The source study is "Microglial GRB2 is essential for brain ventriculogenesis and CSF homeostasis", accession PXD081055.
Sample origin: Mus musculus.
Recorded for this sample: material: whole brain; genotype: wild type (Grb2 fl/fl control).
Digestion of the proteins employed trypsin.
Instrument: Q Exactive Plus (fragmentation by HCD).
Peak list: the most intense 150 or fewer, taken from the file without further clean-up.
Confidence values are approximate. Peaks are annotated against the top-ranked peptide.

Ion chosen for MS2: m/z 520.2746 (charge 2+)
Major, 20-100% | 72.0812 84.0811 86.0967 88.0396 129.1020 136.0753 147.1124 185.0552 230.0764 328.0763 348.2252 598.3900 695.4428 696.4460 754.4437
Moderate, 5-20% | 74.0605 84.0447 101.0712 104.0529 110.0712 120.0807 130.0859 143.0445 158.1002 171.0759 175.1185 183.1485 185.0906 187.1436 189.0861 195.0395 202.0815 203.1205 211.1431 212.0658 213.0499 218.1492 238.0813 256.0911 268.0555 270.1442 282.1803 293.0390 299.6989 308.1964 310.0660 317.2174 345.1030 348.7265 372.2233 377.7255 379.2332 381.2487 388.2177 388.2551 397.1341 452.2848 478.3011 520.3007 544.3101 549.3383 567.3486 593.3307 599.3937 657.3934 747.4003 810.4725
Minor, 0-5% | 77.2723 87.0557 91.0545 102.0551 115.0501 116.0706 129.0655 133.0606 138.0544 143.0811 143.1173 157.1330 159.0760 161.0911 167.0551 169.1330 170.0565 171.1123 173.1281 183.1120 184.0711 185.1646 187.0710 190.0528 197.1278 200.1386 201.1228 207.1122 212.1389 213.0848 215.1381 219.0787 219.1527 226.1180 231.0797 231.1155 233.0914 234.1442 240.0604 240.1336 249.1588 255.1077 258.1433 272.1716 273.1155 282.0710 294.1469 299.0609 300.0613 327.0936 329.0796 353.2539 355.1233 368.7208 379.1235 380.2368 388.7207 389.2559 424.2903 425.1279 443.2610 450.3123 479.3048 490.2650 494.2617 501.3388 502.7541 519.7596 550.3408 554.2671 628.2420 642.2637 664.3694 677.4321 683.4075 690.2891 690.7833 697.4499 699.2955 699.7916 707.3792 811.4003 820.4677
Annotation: y_1 +K at 147.1124, y_2 +A at 218.1492, y_3 +V at 317.2174, y_4 +A at 388.2551, y_5 +I at 501.3388, y_6 +P at 598.3900, y_6 2+ at 299.6989, y_7 +P at 695.4428, y_7 2+ at 348.2252, y_8 +D at 810.4725, b_2 +DN at 230.0764, b_3 +D at 345.1030, y_1-H2O at 129.1020, y_1-NH3 at 130.0859, y_2-H2O at 200.1386, y_2-NH3 at 201.1228, b_2-H2O at 212.0658, b_2-NH3 at 213.0499, b_3-H2O at 327.0936, b_3-NH3 at 328.0763, b_4-NH3 at 425.1279, a_1 at 88.0396, a_2 at 202.0815, int AV-CO at 143.1173, int AV at 171.1123, int PI-CO at 183.1485, int DP-CO at 185.0906, int PI at 211.1431, int DP at 213.0848, int PIA at 282.1803, int PPI at 308.1964, int PPIA at 379.2332, int PIAV at 381.2487, int PIAVA at 452.2848, int PPIAV at 478.3011, int PPIAVA at 549.3383, imm. V at 72.0812, imm. K-NH3 at 84.0811, imm. L/I at 86.0967, imm. N at 87.0557, y_2 isotope at 219.1527, b_2 isotope at 231.0797, b_3-NH3 isotope at 329.0796, y_7 2+ isotope at 348.7265, int PPIA isotope at 380.2368, y_4 isotope at 389.2559, int PPIAV isotope at 479.3048, int PPIAVA isotope at 550.3408, y_6 isotope at 599.3937, y_7 isotope at 696.4460, y_7 2nd isotope at 697.4499
Hits: {"DNDPPIAVAK": "99%"}
Mods: none; Formula: C45H74N12O16; Calculated monoisotopic mass: 1038.5346 Da; Mass error: +0.1 ppm; Backbone bonds with an ion: 8 of 9; Protein: Protein disulfide-isomerase A4 (Pdia4, P08003); Species: Mus musculus; Residues whose order the peaks leave open: D1-N2